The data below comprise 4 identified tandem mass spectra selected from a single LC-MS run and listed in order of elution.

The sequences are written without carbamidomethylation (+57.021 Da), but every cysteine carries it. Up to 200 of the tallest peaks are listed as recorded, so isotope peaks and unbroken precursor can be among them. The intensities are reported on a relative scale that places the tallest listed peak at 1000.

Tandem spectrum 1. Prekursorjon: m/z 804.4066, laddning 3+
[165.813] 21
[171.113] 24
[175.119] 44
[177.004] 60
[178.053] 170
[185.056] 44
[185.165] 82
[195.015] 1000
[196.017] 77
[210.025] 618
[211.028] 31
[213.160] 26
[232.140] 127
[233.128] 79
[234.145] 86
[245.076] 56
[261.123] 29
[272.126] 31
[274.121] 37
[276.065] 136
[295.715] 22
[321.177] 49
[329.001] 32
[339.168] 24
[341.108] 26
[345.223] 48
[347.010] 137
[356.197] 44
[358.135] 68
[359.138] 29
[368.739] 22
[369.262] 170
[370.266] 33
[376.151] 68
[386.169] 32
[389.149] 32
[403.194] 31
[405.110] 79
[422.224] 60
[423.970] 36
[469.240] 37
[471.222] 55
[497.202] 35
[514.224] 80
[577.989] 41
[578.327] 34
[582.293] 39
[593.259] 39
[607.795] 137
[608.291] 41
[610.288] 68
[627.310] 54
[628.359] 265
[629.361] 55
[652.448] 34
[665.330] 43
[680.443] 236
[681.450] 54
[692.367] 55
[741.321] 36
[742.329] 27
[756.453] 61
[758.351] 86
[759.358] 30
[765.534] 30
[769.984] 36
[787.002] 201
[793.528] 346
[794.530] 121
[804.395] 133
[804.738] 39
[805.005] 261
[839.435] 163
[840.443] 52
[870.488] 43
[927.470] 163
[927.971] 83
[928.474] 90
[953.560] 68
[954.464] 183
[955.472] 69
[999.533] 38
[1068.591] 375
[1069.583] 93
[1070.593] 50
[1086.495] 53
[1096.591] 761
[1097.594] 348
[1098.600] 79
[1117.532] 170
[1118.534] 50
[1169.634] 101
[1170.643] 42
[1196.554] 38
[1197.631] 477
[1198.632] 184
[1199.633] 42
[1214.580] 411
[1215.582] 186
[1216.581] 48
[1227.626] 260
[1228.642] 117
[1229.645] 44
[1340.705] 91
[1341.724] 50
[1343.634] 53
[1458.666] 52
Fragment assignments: 185.165 a2; 213.160 b2; 234.145 y2; 321.177 y3; 369.262 b3; 370.266 b3 iso1; 376.151 internal-PYD; 389.149 internal-LCD; 405.110 internal-CDE; 422.224 y4; 607.795 y10^2+; 608.291 y10^2+ iso1; 652.448 a6; 680.443 b6; 681.450 b6 iso1; 692.367 y6; 765.534 a7; 793.528 b7; 794.530 b7 iso1; 839.435 y7; 840.443 y7 iso1; 953.560 b8; 954.464 y8; 955.472 y8 iso1; 1068.591 b9; 1117.532 y9; 1118.534 y9 iso1; 1169.634 a10; 1170.643 a10 iso1; 1197.631 b10; 1198.632 b10 iso1; 1199.633 b10 iso2; 1214.580 y10; 1215.582 y10 iso1; 1216.581 y10 iso2; 1343.634 y11; 1458.666 y12
Peptide: LVRPTLLCDEPYDFNRTSSK
Estimated probability: 0.99
Close rivals: nothing close
Theoretical neutral mass: 2410.1951 Da
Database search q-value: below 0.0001
Order taken from the database: L1-V2, P4-L6, N15-R16, S19-K20

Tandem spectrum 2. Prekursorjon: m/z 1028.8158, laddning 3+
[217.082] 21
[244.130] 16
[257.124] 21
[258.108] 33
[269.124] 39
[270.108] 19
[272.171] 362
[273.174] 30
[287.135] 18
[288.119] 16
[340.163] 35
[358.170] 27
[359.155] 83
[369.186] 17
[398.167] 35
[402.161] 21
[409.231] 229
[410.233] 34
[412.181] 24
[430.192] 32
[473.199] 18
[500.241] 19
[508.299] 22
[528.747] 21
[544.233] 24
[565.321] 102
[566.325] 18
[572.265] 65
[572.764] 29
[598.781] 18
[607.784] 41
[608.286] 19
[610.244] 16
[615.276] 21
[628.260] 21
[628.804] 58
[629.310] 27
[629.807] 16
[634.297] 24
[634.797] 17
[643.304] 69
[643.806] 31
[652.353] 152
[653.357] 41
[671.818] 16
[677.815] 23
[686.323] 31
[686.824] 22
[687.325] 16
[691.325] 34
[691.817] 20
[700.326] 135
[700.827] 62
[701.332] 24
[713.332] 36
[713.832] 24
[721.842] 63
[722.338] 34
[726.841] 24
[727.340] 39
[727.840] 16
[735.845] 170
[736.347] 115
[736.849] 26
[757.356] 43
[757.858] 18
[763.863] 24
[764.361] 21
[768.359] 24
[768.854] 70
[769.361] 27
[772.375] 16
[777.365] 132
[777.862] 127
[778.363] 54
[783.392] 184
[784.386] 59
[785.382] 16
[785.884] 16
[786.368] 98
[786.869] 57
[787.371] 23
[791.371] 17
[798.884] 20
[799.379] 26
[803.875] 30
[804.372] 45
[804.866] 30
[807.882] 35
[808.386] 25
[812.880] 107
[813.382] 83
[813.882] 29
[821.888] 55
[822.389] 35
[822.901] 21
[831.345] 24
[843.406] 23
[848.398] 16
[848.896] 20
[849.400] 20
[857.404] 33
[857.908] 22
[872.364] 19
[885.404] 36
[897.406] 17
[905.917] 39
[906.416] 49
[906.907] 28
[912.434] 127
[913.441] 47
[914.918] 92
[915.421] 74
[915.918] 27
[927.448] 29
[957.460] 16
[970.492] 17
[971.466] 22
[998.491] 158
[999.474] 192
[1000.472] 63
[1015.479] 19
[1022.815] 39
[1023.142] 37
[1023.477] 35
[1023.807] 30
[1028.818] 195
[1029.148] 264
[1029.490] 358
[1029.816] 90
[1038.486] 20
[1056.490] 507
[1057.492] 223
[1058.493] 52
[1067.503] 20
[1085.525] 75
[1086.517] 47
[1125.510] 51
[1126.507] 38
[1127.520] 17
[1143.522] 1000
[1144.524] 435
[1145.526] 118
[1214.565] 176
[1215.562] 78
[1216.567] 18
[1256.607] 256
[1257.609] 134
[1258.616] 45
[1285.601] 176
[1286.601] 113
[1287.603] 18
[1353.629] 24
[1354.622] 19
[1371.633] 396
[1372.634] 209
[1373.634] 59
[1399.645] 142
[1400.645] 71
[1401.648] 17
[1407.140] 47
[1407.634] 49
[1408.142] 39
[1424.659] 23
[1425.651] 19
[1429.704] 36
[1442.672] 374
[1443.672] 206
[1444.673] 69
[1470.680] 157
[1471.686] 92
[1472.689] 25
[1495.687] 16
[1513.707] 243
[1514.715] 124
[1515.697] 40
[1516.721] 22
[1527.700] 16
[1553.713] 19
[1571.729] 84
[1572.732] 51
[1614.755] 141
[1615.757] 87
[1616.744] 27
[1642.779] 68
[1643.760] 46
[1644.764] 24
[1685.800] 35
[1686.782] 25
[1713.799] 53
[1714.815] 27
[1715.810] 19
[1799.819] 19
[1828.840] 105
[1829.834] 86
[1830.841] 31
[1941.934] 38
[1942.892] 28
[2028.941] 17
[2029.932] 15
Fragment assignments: 217.082 internal-DT; 244.130 internal-ATA; 257.124 internal-ANA; 258.108 internal-AAD; 269.124 internal-NAT-18; 270.108 internal-GPD; 272.171 y2; 273.174 y2 iso1; 287.135 internal-NAT; 288.119 internal-SEA; 358.170 internal-ANAT; 359.155 internal-TAAD; 398.167 b5; 402.161 internal-SEAN; 409.231 y3; 410.233 y3 iso1; 500.241 y9^2+; 508.299 y4; 528.747 y10^2+; 565.321 y5; 566.325 y5 iso1; 572.265 y11^2+; 572.764 y11^2+ iso1; 598.781 b12-18^2+; 607.784 b12^2+; 608.286 b12^2+ iso1; 610.244 b7-18; 628.260 b7; 628.804 y12^2+; 629.310 y12^2+ iso1; 629.807 y12^2+ iso2; 634.297 b13-18^2+; 634.797 b13-18^2+ iso1; 643.304 b13^2+; 643.806 b13^2+ iso1; 652.353 y6; 653.357 y6 iso1; 686.323 y13^2+; 686.824 y13^2+ iso1; 687.325 y13^2+ iso2; 691.325 b14-18^2+; 691.817 b14-17^2+; 700.326 b14^2+; 700.827 b14^2+ iso1; 701.332 b14^2+ iso2; 713.332 y14-17^2+; 713.832 y14-17^2+ iso1; 721.842 y14^2+; 722.338 y14^2+ iso1; 726.841 b15-18^2+; 727.340 b15-17^2+; 727.840 b15-17^2+ iso1; 735.845 b15^2+; 736.347 b15^2+ iso1; 736.849 b15^2+ iso2; 757.356 y15^2+; 757.858 y15^2+ iso1; 777.365 b16-18^2+; 777.862 b16-18^2+ iso1; 778.363 b16-18^2+ iso2; 783.392 y7; 786.368 b16^2+; 786.869 b16^2+ iso1; 787.371 b16^2+ iso2; 798.884 y16-18^2+; 799.379 y16-18^2+ iso1; 807.882 y16^2+; 808.386 y16^2+ iso1; 812.880 b17-18^2+; 813.382 b17-18^2+ iso1; 813.882 b17-18^2+ iso2; 821.888 b17^2+; 822.389 b17^2+ iso1; 843.406 y17^2+; 848.398 b18-18^2+; 848.896 b18-17^2+; 849.400 b18-17^2+ iso1; 857.404 b18^2+; 857.908 b18^2+ iso1; 885.404 b9; 905.917 b19-18^2+; 906.416 b19-17^2+; 912.434 y8; 913.441 y8 iso1; 914.918 b19^2+; 915.421 b19^2+ iso1; 915.918 b19^2+ iso2; 970.492 a10; 971.466 b20^2+; 998.491 b10; 999.474 y9; 1000.472 y9 iso1; 1022.815 p-18^3+; 1023.142 p-18^3+ iso1; 1023.477 p-18^3+ iso2; 1023.807 p-18^3+ iso3; 1028.818 p^3+; 1029.148 p^3+ iso1; 1029.490 p^3+ iso2; 1029.816 p^3+ iso3; 1038.486 y10-18; 1056.490 y10; 1057.492 y10 iso1; 1058.493 y10 iso2; 1067.503 b11-18; 1085.525 b11; 1125.510 y11-18; 1126.507 y11-18 iso1; 1127.520 y11-18 iso2; 1143.522 y11; 1144.524 y11 iso1; 1145.526 y11 iso2; 1214.565 b12; 1215.562 b12 iso1; 1216.567 b12 iso2; 1256.607 y12; 1257.609 a13; 1258.616 a13 iso1; 1285.601 b13; 1286.601 b13 iso1; 1287.603 b13 iso2; 1353.629 y13-18; 1354.622 y13-18 iso1; 1371.633 y13; 1372.634 y13 iso1; 1373.634 y13 iso2; 1399.645 b14; 1400.645 b14 iso1; 1401.648 b14 iso2; 1407.140 b29^2+; 1407.634 b29^2+ iso1; 1408.142 b29^2+ iso2; 1424.659 y14-18; 1425.651 y14-18 iso1; 1442.672 y14; 1443.672 y14 iso1; 1444.673 y14 iso2; 1470.680 b15; 1471.686 b15 iso1; 1472.689 b15 iso2; 1495.687 y15-18; 1513.707 y15; 1514.715 y15 iso1; 1553.713 b16-18; 1571.729 b16; 1572.732 b16 iso1; 1614.755 y16; 1615.757 y16 iso1; 1642.779 b17; 1685.800 y17; 1713.799 b18; 1714.815 b18 iso1; 1715.810 b18 iso2; 1799.819 y18; 1828.840 b19; 1829.834 b19 iso1; 1830.841 b19 iso2; 1941.934 b20; 2028.941 b21; 2029.932 b21 iso1
Peptide: AGGPDTERTLSEANATAADISGSEMSGVHPR
Estimated probability: 0.99
Close rivals: nothing close
Theoretical neutral mass: 3083.4214 Da
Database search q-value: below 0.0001
Order taken from the database: A1-D5, T6-E7, R8-T9, P30-R31

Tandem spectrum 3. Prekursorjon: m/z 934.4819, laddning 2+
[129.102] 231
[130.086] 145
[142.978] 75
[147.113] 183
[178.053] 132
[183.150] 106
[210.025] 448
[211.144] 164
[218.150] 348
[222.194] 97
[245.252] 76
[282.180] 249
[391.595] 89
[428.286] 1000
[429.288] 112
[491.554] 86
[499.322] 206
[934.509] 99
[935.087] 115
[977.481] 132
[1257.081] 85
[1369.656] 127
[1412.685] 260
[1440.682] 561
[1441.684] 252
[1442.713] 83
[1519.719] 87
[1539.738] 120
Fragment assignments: 129.102 y1-18; 130.086 y1-17; 147.113 y1; 183.150 internal-PL-28; 211.144 internal-PL; 218.150 y2; 282.180 internal-APL; 428.286 y4; 429.288 y4 iso1; 499.322 y5; 977.481 b9; 1369.656 b13; 1412.685 a14; 1440.682 b14; 1441.684 b14 iso1; 1519.719 b15-18
Peptide: GYRDIESGVSSFAAPLAK
Estimated probability: 0.90
Close rivals: nothing close
Theoretical neutral mass: 1866.9476 Da
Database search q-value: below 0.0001
Order taken from the database: G1-V9, S10-A13, P15-L16

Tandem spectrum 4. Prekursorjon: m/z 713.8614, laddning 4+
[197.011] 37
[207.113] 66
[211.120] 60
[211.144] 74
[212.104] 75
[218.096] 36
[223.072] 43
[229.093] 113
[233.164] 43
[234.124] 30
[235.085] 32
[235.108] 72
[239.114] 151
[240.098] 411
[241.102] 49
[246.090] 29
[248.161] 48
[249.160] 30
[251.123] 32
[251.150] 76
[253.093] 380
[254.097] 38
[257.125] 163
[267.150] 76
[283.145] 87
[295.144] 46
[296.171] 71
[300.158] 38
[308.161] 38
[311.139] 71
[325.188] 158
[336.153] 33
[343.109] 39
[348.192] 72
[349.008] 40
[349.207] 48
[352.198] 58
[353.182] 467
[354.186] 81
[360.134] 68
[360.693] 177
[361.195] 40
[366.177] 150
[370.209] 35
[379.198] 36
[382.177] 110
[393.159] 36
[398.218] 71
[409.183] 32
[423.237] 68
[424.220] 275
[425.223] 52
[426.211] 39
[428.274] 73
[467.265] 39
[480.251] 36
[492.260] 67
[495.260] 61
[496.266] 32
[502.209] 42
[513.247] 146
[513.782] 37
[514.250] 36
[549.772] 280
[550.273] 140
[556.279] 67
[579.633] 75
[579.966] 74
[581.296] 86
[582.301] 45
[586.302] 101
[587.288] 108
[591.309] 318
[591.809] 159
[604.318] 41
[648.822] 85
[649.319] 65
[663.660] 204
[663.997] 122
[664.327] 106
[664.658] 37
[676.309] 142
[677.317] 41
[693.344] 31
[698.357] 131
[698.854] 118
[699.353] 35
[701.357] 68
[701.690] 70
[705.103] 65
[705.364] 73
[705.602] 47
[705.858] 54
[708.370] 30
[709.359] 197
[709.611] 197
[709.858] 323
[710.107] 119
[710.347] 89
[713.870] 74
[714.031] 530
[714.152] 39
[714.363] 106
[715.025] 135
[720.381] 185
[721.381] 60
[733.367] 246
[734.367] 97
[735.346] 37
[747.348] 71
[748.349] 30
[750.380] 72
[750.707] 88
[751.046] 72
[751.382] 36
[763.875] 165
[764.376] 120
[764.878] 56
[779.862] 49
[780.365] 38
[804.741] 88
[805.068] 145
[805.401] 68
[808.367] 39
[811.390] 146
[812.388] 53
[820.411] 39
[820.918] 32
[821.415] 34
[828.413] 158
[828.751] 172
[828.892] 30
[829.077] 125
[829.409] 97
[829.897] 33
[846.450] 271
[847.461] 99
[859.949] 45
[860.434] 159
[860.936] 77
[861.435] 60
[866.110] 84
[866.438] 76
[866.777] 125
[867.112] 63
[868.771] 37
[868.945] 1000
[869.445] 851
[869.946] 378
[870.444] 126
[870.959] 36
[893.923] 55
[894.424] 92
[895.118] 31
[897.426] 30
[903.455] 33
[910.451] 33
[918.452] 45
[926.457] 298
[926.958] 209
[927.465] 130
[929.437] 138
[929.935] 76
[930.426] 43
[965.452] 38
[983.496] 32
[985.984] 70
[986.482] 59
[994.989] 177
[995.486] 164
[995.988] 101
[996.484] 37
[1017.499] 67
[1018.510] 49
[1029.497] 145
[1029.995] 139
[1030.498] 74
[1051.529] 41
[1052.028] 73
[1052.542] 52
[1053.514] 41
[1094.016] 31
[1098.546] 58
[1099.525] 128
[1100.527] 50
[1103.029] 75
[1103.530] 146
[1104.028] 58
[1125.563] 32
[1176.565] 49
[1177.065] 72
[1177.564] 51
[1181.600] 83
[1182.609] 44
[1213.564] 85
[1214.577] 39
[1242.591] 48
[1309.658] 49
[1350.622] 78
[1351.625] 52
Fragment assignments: 207.113 internal-AY-28; 211.144 internal-PL; 235.108 internal-AY; 239.114 b2-18; 240.098 b2-17; 241.102 b2-17 iso1; 251.150 internal-LH; 253.093 internal-HD; 254.097 internal-HD iso1; 257.125 b2; 283.145 internal-YF-28; 296.171 y4^2+; 311.139 internal-YF; 348.192 internal-LAY; 352.198 b3-18; 353.182 b3-17; 354.186 b3-17 iso1; 360.693 y5^2+; 361.195 y5^2+ iso1; 366.177 internal-LHD; 370.209 b3; 382.177 internal-AYF; 398.218 internal-FLH; 423.237 b4-18; 424.220 b4-17; 425.223 b4-17 iso1; 428.274 y3; 492.260 b8-18^2+; 495.260 internal-LAYF; 496.266 internal-LAYF iso1; 513.247 internal-FLHD; 514.250 internal-FLHD iso1; 549.772 b9-18^2+; 550.273 b9-18^2+ iso1; 556.279 internal-PLMVD; 579.633 y14^3+; 579.966 y14^3+ iso1; 586.302 b5-18; 587.288 b5-17; 591.309 y9^2+; 591.809 y9^2+ iso1; 648.822 y10^2+; 649.319 y10^2+ iso1; 663.660 y16^3+; 663.997 y16^3+ iso1; 664.327 y16^3+ iso2; 664.658 y16^3+ iso3; 698.357 y11^2+; 698.854 y11^2+ iso1; 699.353 y11^2+ iso2; 701.357 y17^3+; 701.690 y17^3+ iso1; 709.359 p-18^4+; 709.611 p-17^4+; 709.858 p-17^4+ iso1; 710.107 p-17^4+ iso2; 720.381 y5; 721.381 y5 iso1; 733.367 b6-18; 734.367 b6-18 iso1; 750.380 y18^3+; 763.875 y12^2+; 764.376 y12^2+ iso1; 764.878 y12^2+ iso2; 804.741 y19^3+; 828.413 y20^3+; 828.751 y20^3+ iso1; 846.450 b7-18; 847.461 b7-18 iso1; 860.434 y14-17^2+; 860.936 y14-17^2+ iso1; 861.435 y14-17^2+ iso2; 866.110 y21^3+; 866.438 y21^3+ iso1; 866.777 y21^3+ iso2; 867.112 y21^3+ iso3; 868.945 y14^2+; 869.445 y14^2+ iso1; 869.946 y14^2+ iso2; 870.444 y14^2+ iso3; 926.457 y15^2+; 926.958 y15^2+ iso1; 927.465 y15^2+ iso2; 965.452 y7-17; 985.984 y16-18^2+; 986.482 y16-18^2+ iso1; 994.989 y16^2+; 995.486 y16^2+ iso1; 995.988 y16^2+ iso2; 996.484 y16^2+ iso3; 1051.529 y17^2+; 1052.028 y17^2+ iso1; 1053.514 y8; 1098.546 b9-18; 1099.525 b9-17; 1100.527 b9-17 iso1; 1181.600 y9; 1182.609 y9 iso1; 1309.658 b11-17
Peptide: QQLAYFLHDPLMVDKAFDEYPRR
Estimated probability: 0.99
Close rivals: nothing close
Theoretical neutral mass: 2851.4116 Da
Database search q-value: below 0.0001
Order taken from the database: P10-L11, A16-D18, P21-R23

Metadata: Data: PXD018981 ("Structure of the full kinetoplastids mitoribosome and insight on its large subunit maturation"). Organisms in this study: Leishmania tarentolae and Trypanosoma cruzi cruzi. Protein digestion was performed with trypsin. For these measurements the instrument was Q Exactive and fragmentation was done by HCD.